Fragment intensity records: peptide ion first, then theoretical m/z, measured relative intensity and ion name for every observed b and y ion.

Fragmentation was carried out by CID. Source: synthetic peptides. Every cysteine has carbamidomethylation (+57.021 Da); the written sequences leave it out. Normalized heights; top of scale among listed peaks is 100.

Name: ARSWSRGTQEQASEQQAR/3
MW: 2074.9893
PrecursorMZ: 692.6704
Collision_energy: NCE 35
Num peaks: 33
228.146 4 b2
246.156 4 y2
315.178 2 b3
372.699 8 b6^2
374.215 4 y3
401.209 2 b7^2
451.733 2 b8^2
501.257 6 b4
502.273 43 y4
515.763 9 b9^2
580.284 50 b10^2
588.289 5 b5
631.316 16 y5
644.313 17 b11^2
666.811 5 y12^2
679.832 19 b12^2
718.348 43 y6
723.348 15 b13^2
744.390 4 b6
787.869 82 b14^2
789.385 72 y7
851.898 28 b15^2
881.417 24 y15^2
902.459 16 b8
915.927 58 b16^2
917.444 55 y8
924.933 100 y16^2
951.446 32 b17^2
1030.518 1 b9
1046.486 10 y9
1174.545 2 y10
1275.592 2 y11
1332.614 5 y12

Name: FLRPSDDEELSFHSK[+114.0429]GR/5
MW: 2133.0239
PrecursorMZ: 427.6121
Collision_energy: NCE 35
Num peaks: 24
233.461 3 y5^3
261.160 3 b2
281.159 2 y4^2
282.484 1 y6^3
301.176 1 b5^2
311.495 8 y7^3
349.688 17 y5^2
358.690 1 b6^2
392.204 3 y9^3
416.203 19 b7^2
417.261 8 b3
466.738 100 y7^2
473.560 1 y11^3
474.278 1 y3
480.725 31 b8^2
514.314 11 b4
523.281 39 y8^2
540.913 1 y13^3
545.246 68 b9^2
554.258 2 b14^3
561.310 4 y4
587.802 4 y9^2
601.346 8 b5
831.400 1 b7

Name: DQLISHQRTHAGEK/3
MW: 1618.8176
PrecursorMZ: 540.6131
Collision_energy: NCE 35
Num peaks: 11
244.093 18 b2
357.177 10 b3
404.214 1 y4
463.744 5 y8^2
470.261 2 b4
532.273 6 y9^2
575.789 26 y10^2
632.331 37 y11^2
644.331 1 b11^2
688.873 100 y12^2
737.363 12 b13^2

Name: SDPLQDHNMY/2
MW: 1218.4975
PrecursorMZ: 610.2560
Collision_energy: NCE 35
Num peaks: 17
182.081 6 y1
203.066 2 b2
313.122 2 y2
413.203 3 b4
427.165 1 y3
454.199 2 b8^2
509.227 100 y8^2
519.719 60 b9^2
541.262 3 b5
564.224 3 y4
679.250 8 y5
793.348 1 b7
807.309 7 y6
907.390 4 b8
920.393 2 y7
1017.446 8 y8
1038.431 17 b9

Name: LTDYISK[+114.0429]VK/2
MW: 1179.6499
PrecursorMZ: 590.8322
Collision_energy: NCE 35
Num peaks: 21
215.139 13 b2
246.181 8 y2
288.179 2 y4^2
330.166 13 b3
344.721 1 y5^2
426.253 3 y6^2
468.245 2 b7^2
483.766 23 y7^2
488.319 26 y3
493.229 27 b4
517.779 5 b8^2
534.290 37 y8^2
575.351 100 y4
606.313 15 b5
688.435 51 y5
693.345 11 b6
851.499 27 y6
935.483 9 b7
966.525 63 y7
1034.552 25 b8
1067.573 6 y8

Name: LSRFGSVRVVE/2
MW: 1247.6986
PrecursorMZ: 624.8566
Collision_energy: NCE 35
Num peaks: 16
247.129 5 y2
357.224 15 b3
452.262 64 b8^2
501.796 37 b9^2
502.298 15 y4
504.293 3 b4
524.799 12 y9^2
551.330 100 b10^2
561.314 36 b5
568.315 8 y10^2
601.367 14 y5
648.346 3 b6
688.399 7 y6
745.420 34 y7
747.415 12 b7
892.489 61 y8

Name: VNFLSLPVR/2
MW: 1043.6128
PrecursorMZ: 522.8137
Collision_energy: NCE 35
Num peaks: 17
175.119 3 y1
214.119 26 b2
274.187 2 y2
342.724 2 y6^2
361.187 38 b3
371.240 47 y3
416.258 5 y7^2
473.279 6 y8^2
474.271 30 b4
484.324 29 y4
561.303 8 b5
571.356 100 y5
674.387 19 b6
684.440 51 y6
831.509 61 y7
870.508 2 b8
945.552 3 y8

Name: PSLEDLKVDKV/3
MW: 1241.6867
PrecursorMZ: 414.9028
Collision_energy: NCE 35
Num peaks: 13
185.092 2 b2
246.181 2 y2
294.689 2 y5^2
351.231 100 y6^2
361.208 1 y3
408.745 11 y7^2
427.219 2 b4
460.277 9 y4
499.264 2 b9^2
529.808 9 y9^2
542.246 38 b5
563.311 8 b10^2
573.324 19 y10^2

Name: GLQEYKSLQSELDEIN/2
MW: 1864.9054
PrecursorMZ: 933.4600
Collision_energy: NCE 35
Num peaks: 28
428.214 3 b4
490.214 4 y4
591.277 11 b5
603.298 6 y5
632.314 2 b11^2
688.856 3 b12^2
719.372 7 b6
732.341 4 y6
746.370 11 b13^2
784.378 2 y13^2
806.404 4 b7
810.891 64 b14^2
819.373 19 y7
848.407 5 y14^2
867.433 100 b15^2
919.488 8 b8
947.432 5 y8
1047.547 45 b9
1060.516 3 y9
1134.579 8 b10
1147.548 6 y10
1263.622 17 b11
1275.643 5 y11
1376.706 19 b12
1438.706 3 y12
1491.733 9 b13
1567.749 2 y13
1620.775 10 b14

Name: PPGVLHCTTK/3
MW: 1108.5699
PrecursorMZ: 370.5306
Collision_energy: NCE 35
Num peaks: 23
147.113 6 y1
175.108 7 y3^2
195.113 5 b2
248.160 2 y2
252.134 3 b3
255.123 9 y4^2
301.176 22 b6^2
323.652 19 y5^2
349.208 13 y3
351.203 9 b4
380.195 3 y6^2
381.192 6 b7^2
429.729 4 y7^2
431.716 35 b8^2
458.239 13 y8^2
464.287 37 b5
482.239 8 b9^2
506.766 100 y9^2
509.239 29 y4
601.346 5 b6
646.298 7 y5
759.382 3 y6
915.472 1 y8

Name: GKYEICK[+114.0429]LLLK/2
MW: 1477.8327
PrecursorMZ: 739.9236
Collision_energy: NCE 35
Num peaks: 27
260.197 22 y2
296.160 1 b5^2
349.187 15 b3
364.755 2 y5^2
373.281 25 y3
444.770 2 y6^2
478.230 16 b4
486.365 20 y4
497.245 3 b7^2
501.312 11 y7^2
553.787 6 b8^2
565.834 3 y8^2
591.314 38 b5
610.329 18 b9^2
647.365 44 y9^2
666.871 34 b10^2
711.413 31 y10^2
728.503 28 y5
751.344 9 b6
888.534 100 y6
993.482 21 b7
1001.618 70 y7
1106.566 32 b8
1130.660 62 y8
1219.650 53 b9
1293.724 62 y9
1332.734 43 b10

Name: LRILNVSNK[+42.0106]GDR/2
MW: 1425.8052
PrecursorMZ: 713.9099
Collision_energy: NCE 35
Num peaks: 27
270.192 12 b2
347.167 4 y3
355.240 4 b6^2
383.277 5 b3
409.212 1 y7^2
466.233 1 y8^2
496.361 10 b4
517.273 7 y4
522.775 2 y9^2
540.830 4 b9^2
569.341 1 b10^2
579.317 4 y10^2
610.404 14 b5
626.854 4 b11^2
631.316 11 y5
657.368 7 y11^2
709.472 2 b6
718.348 10 y6
796.504 7 b7
817.416 22 y7
910.547 14 b8
931.459 38 y8
1044.543 32 y9
1080.652 12 b9
1137.674 4 b10
1157.627 44 y10
1252.701 100 b11

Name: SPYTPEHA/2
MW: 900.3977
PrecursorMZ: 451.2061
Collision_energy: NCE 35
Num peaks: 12
185.092 36 b2
227.114 32 y2
277.632 4 y5^2
348.155 34 b3
356.156 8 y3
359.164 47 y6^2
406.682 100 b7^2
407.690 75 y7^2
554.257 69 y5
675.298 7 b6
717.320 84 y6
812.357 1 b7